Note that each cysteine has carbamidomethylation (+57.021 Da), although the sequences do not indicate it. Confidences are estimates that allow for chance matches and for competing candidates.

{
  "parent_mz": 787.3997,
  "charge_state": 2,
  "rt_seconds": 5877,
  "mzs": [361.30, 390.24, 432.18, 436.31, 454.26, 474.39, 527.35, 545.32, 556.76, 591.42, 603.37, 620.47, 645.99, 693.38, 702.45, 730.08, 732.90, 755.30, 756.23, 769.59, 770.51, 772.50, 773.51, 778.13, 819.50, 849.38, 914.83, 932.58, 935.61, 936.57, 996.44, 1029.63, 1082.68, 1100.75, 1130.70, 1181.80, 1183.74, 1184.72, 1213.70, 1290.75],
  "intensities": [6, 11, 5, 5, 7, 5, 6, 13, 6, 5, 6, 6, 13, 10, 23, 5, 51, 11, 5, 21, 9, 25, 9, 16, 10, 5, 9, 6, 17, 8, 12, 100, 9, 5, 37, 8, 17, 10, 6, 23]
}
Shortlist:
1) GLICTPLSEEIADR - 99%
Elemental formula: C66H112N18O24S
Calculated mass: 1572.7818 Da
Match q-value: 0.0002
Species: Bacillus subtilis
Measured neutral mass: 1572.785 Da
Order not shown by the fragments: G1-L2, S8-E9, A12-R14
Annotated peaks: y3 = 361.30; y4 = 474.39; b5-18 = 527.35; b5 = 545.32; y5 = 603.37; y11^2 = 645.99; y12^2 = 702.45; y7 = 819.50; y8 = 932.58; y9 = 1029.63; b10-18 = 1082.68; b10 = 1100.75; y10 = 1130.70; b11 = 1213.70; y11 = 1290.75

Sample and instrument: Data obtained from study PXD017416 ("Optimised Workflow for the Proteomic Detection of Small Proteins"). Biological source: Bacillus subtilis subsp. subtilis str. 168. It compares small protein enrichment on small-pore solid phase material, alternative proteases to trypsin (Lys-C, Arg-C, chymotrypsin) and a proteogenomic search database, and applies the protocol to cells grown under 14 conditions. Sample details: strain: 168 trp+; material: cells; extract: trypsin digest; method: LTQ Orbitrap Elite, CID. Proteins were digested with trypsin. The spectra were recorded with CID fragmentation. Expect fragment mass errors of up to 0.5 m/z.